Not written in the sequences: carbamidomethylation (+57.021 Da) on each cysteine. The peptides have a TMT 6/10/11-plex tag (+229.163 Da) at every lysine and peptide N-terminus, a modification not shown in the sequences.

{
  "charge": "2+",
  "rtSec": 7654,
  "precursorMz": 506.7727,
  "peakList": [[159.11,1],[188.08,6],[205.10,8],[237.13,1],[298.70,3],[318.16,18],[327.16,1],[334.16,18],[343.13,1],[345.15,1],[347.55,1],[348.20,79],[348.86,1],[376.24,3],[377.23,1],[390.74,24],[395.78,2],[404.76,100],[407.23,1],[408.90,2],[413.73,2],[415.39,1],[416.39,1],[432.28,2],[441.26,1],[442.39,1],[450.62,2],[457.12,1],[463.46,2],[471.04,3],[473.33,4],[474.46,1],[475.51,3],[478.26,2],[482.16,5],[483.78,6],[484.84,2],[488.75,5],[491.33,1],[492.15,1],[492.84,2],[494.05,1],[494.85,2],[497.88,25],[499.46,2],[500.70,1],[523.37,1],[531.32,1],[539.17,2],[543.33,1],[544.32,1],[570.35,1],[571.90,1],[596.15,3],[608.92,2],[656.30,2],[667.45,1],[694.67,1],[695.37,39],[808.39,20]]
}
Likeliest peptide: DHGGVLW, 98%
Chemical formula: C44[13C]4H70N11[15N]O12; Monoisotopic mass: 1011.5341 Da; Precursor error: -3.2 ppm; Share of listed intensity explained: 71%; Bond coverage: 4 of 6; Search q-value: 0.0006; From protein: Beta-ureidopropionase (Upb1, Q03248); Position in protein: 172-178; Taxon: Rattus norvegicus; Measured neutral mass: 1011.531 Da; Stretches of unproven order: D1-H2
Peak identities:
  404.76 b6²⁺
  348.20 b5²⁺
  695.37 b5
  497.88 prec-H2O²⁺
  808.39 b6
  318.16 y2
  205.10 y1
  188.08 y1-NH3
  482.16 b2
  298.70 b4²⁺
  596.15 b4

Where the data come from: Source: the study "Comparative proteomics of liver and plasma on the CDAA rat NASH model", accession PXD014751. The sample was sourced from Rattus norvegicus. Conditions of this sample: strain: Han Wistar (RjHan:WI); time: 12 weeks on diet; diet: CDAA and CSAA animals mixed in one TMT plex. Protein cleavage by trypsin. Which instrument and fragmentation? Orbitrap Fusion Lumos and CID. Expect fragment mass errors of up to 0.5 m/z.